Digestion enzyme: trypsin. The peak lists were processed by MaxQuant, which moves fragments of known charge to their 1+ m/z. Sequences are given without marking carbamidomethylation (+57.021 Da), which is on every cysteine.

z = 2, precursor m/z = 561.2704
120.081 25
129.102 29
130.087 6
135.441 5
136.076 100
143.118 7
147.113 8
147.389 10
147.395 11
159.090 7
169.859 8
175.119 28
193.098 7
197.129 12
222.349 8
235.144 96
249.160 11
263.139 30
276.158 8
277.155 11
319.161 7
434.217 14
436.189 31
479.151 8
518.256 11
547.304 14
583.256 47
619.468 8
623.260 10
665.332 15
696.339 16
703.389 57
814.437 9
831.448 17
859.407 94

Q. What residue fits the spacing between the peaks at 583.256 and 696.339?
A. A gap of 113.083 fits leucine or isoleucine (L/I), residue mass 113.084.

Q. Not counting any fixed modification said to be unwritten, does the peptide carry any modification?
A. Negative.

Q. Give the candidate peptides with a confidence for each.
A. YVYIFCEK [high, 99%]

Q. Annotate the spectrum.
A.
147.11  y1
276.16  y2
436.19  y3
583.26  y4
696.34  y5
859.41  y6
263.14  b2
129.10  y1-H2O
130.09  y1-NH3
235.14  a2
249.16  int(YI-CO)
277.16  int(YI)
120.08  imm. F
136.08  imm. Y

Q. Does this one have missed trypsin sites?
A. None present.

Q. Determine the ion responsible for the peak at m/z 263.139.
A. mz=263.139; ion=b2; description=the first 2 residues (YV), charge 1+

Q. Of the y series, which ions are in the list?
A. y1, y2, y3, y4, y5 and y6.

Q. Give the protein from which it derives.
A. Uncharacterized protein LOC118268125 isoform X1 (LOC118268125, A0A9R0ECA2, Spodoptera frugiperda), residues 400 to 407 (not unique: other genes encoding it, 2).